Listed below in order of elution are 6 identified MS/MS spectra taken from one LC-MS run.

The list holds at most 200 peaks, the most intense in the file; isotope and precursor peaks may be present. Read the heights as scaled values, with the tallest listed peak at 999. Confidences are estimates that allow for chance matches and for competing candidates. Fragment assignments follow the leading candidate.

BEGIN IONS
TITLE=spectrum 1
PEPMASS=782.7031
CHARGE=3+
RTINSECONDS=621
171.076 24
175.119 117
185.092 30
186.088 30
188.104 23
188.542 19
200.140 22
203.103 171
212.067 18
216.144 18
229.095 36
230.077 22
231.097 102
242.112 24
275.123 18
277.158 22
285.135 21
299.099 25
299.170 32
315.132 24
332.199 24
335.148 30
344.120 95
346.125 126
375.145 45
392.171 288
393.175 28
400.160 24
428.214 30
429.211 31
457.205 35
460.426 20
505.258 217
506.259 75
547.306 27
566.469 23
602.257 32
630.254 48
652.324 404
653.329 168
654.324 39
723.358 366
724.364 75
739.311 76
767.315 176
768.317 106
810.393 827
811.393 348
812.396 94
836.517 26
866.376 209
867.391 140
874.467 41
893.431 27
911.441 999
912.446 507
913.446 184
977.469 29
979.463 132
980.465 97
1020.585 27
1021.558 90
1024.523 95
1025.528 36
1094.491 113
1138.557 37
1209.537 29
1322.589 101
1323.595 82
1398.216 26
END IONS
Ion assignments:
ion	m/z
y1 +R	175.119
y2 +C[+57.0215]	335.148
y3 +G	392.171
y4 +I	505.258
y5 +F	652.324
y6 +A	723.358
y7 +S	810.393
y8 +T	911.441
y9 +L	1024.523
y10 +N	1138.557
b2 +TE	231.097
b3 +D	346.125
b5 +FH	630.254
b6 +H	767.315
b7 +V	866.376
b8 +I	979.463
b9 +D	1094.491
b11 +NN	1322.589
y3-NH3	375.145
y8-H2O	893.431
a2	203.103
a5	602.257
a6	739.311
internal-NN	229.095
internal-DN	230.077
internal-HH	275.123
internal-FH	285.135
internal-AFI	332.199
internal-DNN	344.120
internal-DFH	400.160
internal-IDNN	457.205
y3 iso1	393.175
y4 iso1	506.259
y5 iso1	653.329
y6 iso1	724.364
b6 iso1	768.317
y7 iso1	811.393
y7 iso2	812.396
y8 iso1	912.446
y8 iso2	913.446
b8 iso1	980.465
y9 iso1	1025.528
b11 iso1	1323.595
Top candidate: TEDFHHVIDNNLTSAFIGC[+57.0215]R (0.99)
Elemental formula: C101H152N30O33S

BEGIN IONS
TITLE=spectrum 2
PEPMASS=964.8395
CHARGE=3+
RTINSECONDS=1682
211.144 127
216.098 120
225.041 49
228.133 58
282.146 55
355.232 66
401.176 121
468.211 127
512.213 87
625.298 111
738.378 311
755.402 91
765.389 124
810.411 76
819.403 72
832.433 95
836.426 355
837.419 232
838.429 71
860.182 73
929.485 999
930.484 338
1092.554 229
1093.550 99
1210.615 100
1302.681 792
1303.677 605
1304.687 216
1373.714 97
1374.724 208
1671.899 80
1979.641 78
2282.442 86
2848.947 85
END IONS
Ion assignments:
ion	m/z
y7	832.433
y8 +P	929.485
y9 +Y	1092.554
y11 +PI	1302.681
y12 +A	1373.714
y15 +GLQ	1671.899
b2 +NT	216.098
b4 +NA	401.176
b7 +QLI	755.402
b5-NH3	512.213
b6-NH3	625.298
b7-NH3	738.378
b14-NH3	1374.724
internal-IP	211.144
internal-PPS	282.146
internal-QLI	355.232
y8 iso1	930.484
y9 iso1	1093.550
y11 iso1	1303.677
y11 iso2	1304.687
Top candidate: NTNAQLIPPSANGLQAPIYPPTNFTPR (0.90)
Elemental formula: C130H202N36O39

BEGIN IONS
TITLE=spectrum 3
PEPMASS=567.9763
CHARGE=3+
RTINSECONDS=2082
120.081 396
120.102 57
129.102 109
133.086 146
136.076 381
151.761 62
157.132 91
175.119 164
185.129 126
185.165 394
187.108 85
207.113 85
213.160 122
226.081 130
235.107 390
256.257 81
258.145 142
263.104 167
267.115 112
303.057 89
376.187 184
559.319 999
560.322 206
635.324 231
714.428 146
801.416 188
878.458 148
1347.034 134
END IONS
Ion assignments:
ion	m/z
y1 +R	175.119
y5	559.319
y7 +NQ	801.416
b2 +VL	213.160
a2	185.165
internal-LA-CO	157.132
internal-LA	185.129
internal-SV	187.108
internal-DF-CO	235.107
internal-DF	263.104
internal-LDF	376.187
imm(F)	120.081
y5 iso1	560.322
Top candidate: VLDFLALENQPTSVR (0.90)
Elemental formula: C76H124N20O24; Source protein: Ribosomal RNA small subunit methyltransferase A (rsmA, O25972); Taxon: Helicobacter pylori

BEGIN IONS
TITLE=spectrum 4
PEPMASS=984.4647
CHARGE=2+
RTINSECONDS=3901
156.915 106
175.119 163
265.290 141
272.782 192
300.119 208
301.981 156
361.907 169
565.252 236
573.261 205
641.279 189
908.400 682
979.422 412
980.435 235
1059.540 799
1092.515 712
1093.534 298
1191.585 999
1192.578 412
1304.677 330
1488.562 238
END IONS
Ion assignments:
ion	m/z
y1 +R	175.119
y5	565.252
y8 +IDD	908.400
y9 +A	979.422
y10 +L	1092.515
y11 +V	1191.585
y12 +I	1304.677
internal-PSD	300.119
Top candidate: NSPSDYIVLAIDDSSTDR (0.90)
Elemental formula: C82H130N22O34; Source protein: Sensor histidine kinase CheAY (cheAY, O25153); Taxon: Helicobacter pylori

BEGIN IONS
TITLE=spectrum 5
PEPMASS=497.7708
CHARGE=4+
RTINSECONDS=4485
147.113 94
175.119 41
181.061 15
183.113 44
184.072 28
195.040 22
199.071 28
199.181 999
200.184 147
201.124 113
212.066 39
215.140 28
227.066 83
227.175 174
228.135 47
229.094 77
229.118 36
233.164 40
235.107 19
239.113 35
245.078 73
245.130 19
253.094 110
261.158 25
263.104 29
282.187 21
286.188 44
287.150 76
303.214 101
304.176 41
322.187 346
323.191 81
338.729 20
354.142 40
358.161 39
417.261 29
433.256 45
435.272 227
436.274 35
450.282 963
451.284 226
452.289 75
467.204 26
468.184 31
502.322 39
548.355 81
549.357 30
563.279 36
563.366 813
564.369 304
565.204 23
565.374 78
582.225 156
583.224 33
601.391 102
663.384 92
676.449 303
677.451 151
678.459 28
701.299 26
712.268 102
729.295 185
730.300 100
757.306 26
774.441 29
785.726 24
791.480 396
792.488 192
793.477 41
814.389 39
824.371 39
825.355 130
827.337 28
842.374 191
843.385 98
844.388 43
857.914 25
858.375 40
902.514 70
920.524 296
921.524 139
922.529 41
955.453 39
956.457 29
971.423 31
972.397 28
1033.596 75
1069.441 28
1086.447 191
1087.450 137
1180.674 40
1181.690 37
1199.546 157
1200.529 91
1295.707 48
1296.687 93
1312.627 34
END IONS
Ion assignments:
ion	m/z
y1 +K	147.113
y2 +R	303.214
y3 +F	450.282
y4 +I	563.366
y4(2+)	282.187
y5 +L	676.449
y5(2+)	338.729
y6 +D	791.480
y7 +E	920.524
y8 +L	1033.596
y9 +F	1180.674
y10 +D	1295.707
b2 +LL	227.175
b8	955.453
b11 +LED	1312.627
y2-NH3	286.188
y3-NH3	433.256
y6-NH3	774.441
y7-H2O	902.514
a2	199.181
internal-DL-CO	201.124
internal-ED-H2O	227.066
internal-LN	228.135
internal-NN	229.094
internal-DL	229.118
internal-FL-CO	233.164
internal-DF-CO	235.107
internal-TH	239.113
internal-ED	245.078
internal-HD	253.094
internal-FL	261.158
internal-DF	263.104
internal-FR	304.176
internal-THD	354.142
internal-LED	358.161
internal-IFR	417.261
internal-NTHD	468.184
a2 iso1	200.184
y3 iso1	451.284
y3 iso2	452.289
y4 iso1	564.369
y4 iso2	565.374
y5 iso1	677.451
y5 iso2	678.459
y6 iso1	792.488
y7 iso1	921.524
y7 iso2	922.529
b8 iso1	956.457
Top candidate: LLNNTHDFLEDLIFRK (0.99)
Elemental formula: C91H142N24O26

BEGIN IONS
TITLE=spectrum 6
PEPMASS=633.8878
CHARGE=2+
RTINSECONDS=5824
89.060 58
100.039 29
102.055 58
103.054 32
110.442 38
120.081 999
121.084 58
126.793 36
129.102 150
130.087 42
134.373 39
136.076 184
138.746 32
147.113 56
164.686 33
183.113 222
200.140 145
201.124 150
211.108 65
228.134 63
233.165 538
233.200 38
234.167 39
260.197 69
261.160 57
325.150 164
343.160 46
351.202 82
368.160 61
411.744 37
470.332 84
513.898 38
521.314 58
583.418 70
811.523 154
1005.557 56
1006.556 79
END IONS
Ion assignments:
ion	m/z
y1 +K	147.113
y2 +L	260.197
y4 +PI	470.332
y5 +L	583.418
y7 +LD	811.523
b3 +EVN	343.160
y1-H2O	129.102
y1-NH3	130.087
b2-H2O	211.108
b3-H2O	325.150
a1	102.055
a2	201.124
Top candidate: EVNLLDLPILK (0.99)
Elemental formula: C59H103N13O17

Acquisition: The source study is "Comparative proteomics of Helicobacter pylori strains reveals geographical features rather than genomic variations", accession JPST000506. Sample details: organism: Helicobacter pylori. The peptides come from proteins digested with trypsin.